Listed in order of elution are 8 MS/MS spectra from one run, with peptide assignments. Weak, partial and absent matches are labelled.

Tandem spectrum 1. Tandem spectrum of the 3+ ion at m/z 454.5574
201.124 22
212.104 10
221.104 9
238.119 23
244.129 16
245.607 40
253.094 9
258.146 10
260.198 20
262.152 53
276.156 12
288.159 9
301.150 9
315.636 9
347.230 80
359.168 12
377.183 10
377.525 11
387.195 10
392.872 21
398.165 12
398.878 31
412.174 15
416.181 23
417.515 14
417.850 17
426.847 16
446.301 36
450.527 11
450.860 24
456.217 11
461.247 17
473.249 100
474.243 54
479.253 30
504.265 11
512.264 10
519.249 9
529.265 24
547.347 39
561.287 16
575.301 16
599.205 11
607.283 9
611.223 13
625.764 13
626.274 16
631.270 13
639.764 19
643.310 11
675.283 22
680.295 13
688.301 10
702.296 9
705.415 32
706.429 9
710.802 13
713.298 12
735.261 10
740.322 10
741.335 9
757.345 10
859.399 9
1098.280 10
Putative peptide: DGKDINNEPNSR as its M+3 isotope (90%)
Ions assigned: y2 = 262.152 | b3 = 301.150 | y3-NH3 = 359.168 | b4-H2O = 398.165 | b4 = 416.181 | y4-NH3 = 456.217 | y4 = 473.249 | b5 = 529.265 | b6-NH3 = 626.274 | b6 = 643.310 | b7-NH3 = 740.322 | b7 = 757.345

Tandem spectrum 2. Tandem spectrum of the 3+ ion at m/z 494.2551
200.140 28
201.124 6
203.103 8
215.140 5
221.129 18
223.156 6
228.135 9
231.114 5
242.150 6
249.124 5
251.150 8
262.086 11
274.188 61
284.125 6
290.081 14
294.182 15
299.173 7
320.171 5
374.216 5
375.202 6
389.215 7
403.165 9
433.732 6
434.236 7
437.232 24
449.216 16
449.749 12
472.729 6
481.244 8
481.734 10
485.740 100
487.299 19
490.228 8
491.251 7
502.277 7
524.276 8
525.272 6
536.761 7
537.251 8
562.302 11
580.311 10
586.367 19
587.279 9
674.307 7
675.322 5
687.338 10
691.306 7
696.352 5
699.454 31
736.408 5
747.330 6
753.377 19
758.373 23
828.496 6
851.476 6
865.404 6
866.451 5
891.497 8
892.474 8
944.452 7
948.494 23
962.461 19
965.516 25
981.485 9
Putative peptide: unknown

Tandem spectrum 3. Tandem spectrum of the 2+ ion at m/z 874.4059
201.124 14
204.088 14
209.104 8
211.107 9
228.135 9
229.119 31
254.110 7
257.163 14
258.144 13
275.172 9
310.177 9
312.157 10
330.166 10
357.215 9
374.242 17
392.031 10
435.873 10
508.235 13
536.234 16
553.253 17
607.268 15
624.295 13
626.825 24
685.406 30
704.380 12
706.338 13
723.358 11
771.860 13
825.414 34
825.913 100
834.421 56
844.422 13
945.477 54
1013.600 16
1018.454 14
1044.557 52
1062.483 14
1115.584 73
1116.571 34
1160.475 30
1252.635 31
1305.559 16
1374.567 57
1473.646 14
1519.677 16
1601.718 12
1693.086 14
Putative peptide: VETIDQYSSDVDVQK with a sodium ion in place of a proton (+21.982 Da) (unlocalised) (90%)
Ions assigned: a2 = 201.124 | b2-H2O = 211.107 | b2 = 229.119 | y2-H2O = 257.163 | y2-NH3 = 258.144 | y2 = 275.172 | b3-H2O = 312.157 | b3 = 330.166 | y3-NH3 = 357.215 | y3 = 374.242 | y9 = 1062.483 | b10 = 1160.475 | y11 = 1305.559 | b12 = 1374.567 | b13 = 1473.646 | y13 = 1519.677 | b14 = 1601.718

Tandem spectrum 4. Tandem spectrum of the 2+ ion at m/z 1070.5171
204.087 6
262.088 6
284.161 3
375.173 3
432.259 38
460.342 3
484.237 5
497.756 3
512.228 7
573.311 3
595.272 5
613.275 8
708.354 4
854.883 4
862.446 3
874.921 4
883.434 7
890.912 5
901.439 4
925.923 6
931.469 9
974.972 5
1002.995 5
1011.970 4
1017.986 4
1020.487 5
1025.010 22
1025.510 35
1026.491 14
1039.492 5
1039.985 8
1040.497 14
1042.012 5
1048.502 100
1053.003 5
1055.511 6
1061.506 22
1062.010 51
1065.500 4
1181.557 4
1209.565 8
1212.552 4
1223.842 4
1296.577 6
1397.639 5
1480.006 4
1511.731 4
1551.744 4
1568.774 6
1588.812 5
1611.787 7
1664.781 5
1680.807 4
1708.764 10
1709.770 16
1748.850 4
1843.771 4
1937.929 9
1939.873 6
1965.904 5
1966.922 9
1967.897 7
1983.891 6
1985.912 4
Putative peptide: TC(cam)IHTLTTSATPC(cam)LEASVR, carrying a sodium ion in place of a proton (+21.982 Da) at an undetermined site (40%)
Ions assigned: b2 = 262.088 | b3 = 375.173 | y4 = 432.259 | a4 = 484.237 | b4 = 512.228 | b5-H2O = 595.272 | b5 = 613.275 | b6-H2O = 708.354 | b15^2+ = 854.883 | y16-NH3^2+ = 874.921 | y16^2+ = 883.434 | y17-NH3^2+ = 931.469 | prec-H2O^2+ = 1061.506 | prec-NH3^2+ = 1062.010 | y11 = 1212.552 | y12-NH3 = 1296.577 | y13-NH3 = 1397.639 | y15-NH3 = 1611.787 | b15 = 1708.764 | b15 M+1 = 1709.770 | y16-NH3 = 1748.850 | b18 = 1965.904 | b18 M+1 = 1966.922

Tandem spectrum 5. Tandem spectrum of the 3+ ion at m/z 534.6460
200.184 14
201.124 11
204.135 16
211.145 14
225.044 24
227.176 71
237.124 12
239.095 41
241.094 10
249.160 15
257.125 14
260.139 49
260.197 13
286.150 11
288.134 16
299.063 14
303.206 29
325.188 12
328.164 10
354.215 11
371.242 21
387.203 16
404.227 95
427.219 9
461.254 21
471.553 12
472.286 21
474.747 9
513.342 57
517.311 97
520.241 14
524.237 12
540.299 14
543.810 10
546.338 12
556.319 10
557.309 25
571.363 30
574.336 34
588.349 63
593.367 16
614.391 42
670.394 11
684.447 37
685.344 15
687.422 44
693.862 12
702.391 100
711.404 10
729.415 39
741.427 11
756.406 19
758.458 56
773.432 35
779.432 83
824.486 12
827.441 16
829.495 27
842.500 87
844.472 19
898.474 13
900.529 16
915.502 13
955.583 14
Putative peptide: K(cam)QFLLAAANAITQR (50%) or (cam)-KQFLLAAANAITQR (25%)
Ions assigned for the first candidate: internal LL = 227.176 | internal AAN = 257.125 | y2-NH3 = 286.150 | internal AAAN = 328.164 | y3-NH3 = 387.203 | y3 = 404.227 | b3 = 461.254 | y4 = 517.311 | a4 = 546.338 | b4-NH3 = 557.309 | b4 = 574.336 | y5 = 588.349 | b5-NH3 = 670.394 | b5 = 687.422 | y6 = 702.391 | b6-NH3 = 741.427 | y7-NH3 = 756.406 | b6 = 758.458 | y7 = 773.432 | y8-NH3 = 827.441 | b7 = 829.495 | y8 = 844.472 | y9-NH3 = 898.474 | b8 = 900.529 | y9 = 915.502

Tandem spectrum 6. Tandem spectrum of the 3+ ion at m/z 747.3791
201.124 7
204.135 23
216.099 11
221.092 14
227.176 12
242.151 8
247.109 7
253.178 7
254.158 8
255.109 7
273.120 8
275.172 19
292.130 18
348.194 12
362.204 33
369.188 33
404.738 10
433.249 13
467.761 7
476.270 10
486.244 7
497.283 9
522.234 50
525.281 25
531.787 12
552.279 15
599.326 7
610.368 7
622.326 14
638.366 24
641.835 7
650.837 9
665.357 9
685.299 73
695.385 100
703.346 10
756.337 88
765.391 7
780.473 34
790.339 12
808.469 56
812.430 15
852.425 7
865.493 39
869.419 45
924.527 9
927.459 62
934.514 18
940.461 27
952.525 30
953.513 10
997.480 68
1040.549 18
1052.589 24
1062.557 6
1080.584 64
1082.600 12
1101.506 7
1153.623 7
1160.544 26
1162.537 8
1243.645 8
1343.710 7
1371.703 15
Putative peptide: unknown

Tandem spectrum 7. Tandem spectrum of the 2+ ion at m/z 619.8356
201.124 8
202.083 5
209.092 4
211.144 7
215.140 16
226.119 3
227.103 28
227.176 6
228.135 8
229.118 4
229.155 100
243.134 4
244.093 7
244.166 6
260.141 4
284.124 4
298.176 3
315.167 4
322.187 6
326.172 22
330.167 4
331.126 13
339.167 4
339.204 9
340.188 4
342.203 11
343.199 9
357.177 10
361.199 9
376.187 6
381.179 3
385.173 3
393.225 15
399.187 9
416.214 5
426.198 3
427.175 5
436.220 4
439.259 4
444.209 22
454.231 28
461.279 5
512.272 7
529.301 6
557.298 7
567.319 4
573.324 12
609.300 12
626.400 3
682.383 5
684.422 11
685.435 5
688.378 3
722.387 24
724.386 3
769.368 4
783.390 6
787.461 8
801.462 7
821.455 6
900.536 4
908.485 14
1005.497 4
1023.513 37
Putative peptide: LSNELPEVQPL (99%)
Ions assigned: b2 = 201.124 | y2-H2O = 211.144 | y2 = 229.155 | b3 = 315.167 | internal PEV = 326.172 | internal SNE = 331.126 | internal NEL-H2O = 339.167 | y3-H2O = 339.204 | y3-NH3 = 340.188 | internal NEL = 357.177 | a4 = 416.214 | b4-H2O = 426.198 | y4-NH3 = 439.259 | b4 = 444.209 | internal NELP = 454.231 | a5 = 529.301 | b5 = 557.298 | y5-H2O = 567.319 | y6 = 682.383 | b7 = 783.390

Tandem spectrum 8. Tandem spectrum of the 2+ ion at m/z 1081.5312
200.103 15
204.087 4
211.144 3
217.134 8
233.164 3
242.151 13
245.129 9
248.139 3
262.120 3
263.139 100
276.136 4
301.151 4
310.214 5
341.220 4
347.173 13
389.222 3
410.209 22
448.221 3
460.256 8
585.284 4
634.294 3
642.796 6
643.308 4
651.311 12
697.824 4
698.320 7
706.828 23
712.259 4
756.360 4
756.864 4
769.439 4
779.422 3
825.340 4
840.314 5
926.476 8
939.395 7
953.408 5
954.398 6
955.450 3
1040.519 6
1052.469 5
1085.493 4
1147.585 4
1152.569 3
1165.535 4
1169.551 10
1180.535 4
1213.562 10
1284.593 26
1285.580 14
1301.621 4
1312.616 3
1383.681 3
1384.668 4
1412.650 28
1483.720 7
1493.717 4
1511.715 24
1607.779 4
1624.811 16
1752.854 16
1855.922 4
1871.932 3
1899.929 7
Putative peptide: AQFIISHENEDQVLQFPF (99%)
Ions assigned: b2 = 200.103 | internal LQ = 242.151 | y2-H2O = 245.129 | internal QF-CO = 248.139 | y2 = 263.139 | internal QF = 276.136 | internal QVL = 341.220 | b3 = 347.173 | internal QFI = 389.222 | y3 = 410.209 | b4 = 460.256 | b10^2+ = 585.284 | b11^2+ = 642.796 | b12-H2O^2+ = 697.824 | b12-NH3^2+ = 698.320 | b12^2+ = 706.828 | b13^2+ = 756.360 | b13^2+ M+1 = 756.864 | b7-H2O = 779.422 | b8 = 926.476 | b9 = 1040.519 | b10 = 1169.551 | b11 = 1284.593 | b12 = 1412.650 | a13 = 1483.720 | b13-H2O = 1493.717 | b13 = 1511.715 | b14-NH3 = 1607.779 | b14 = 1624.811 | b15 = 1752.854 | a16 = 1871.932 | b16 = 1899.929

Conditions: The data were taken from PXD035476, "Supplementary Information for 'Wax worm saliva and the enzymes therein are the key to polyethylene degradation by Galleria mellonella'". Species of origin: Galleria mellonella. Proteins were cut into peptides with trypsin. The mass spectrometer used for acquisition was Q Exactive HF.